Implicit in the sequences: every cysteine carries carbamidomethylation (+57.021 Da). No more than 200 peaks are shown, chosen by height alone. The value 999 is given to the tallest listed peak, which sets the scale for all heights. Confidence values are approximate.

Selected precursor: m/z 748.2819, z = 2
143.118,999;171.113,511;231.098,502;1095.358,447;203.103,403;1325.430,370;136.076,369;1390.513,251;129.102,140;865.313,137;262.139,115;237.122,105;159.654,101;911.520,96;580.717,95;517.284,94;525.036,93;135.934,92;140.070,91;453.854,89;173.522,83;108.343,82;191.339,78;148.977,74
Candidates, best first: {"AVTEDDEDEDDDK": "probable"}
Mods: none; Cleavages seen: 4 of 12; From protein: Testican-1 (SPOCK1, Q08629); Observed mass: 1494.549 Da; Order not fixed by the main ion series: A1-V2, T3-E4, E7-D11, D12-K13
Fragment annotation:
143.118,a2
171.113,b2
231.098,TE internal
1095.358,y9
203.103,TE-CO internal
129.102,y1-H2O
865.313,y7
262.139,y2

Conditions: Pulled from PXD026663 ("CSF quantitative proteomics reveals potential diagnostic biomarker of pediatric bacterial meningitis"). The sample analysed here came from Homo sapiens. Experimental condition: material: cerebrospinal fluid. Cleaved with trypsin. Instrument | Q Exactive. Fragment m/z values are singly charged equivalents where a charge could be assigned, and as recorded otherwise.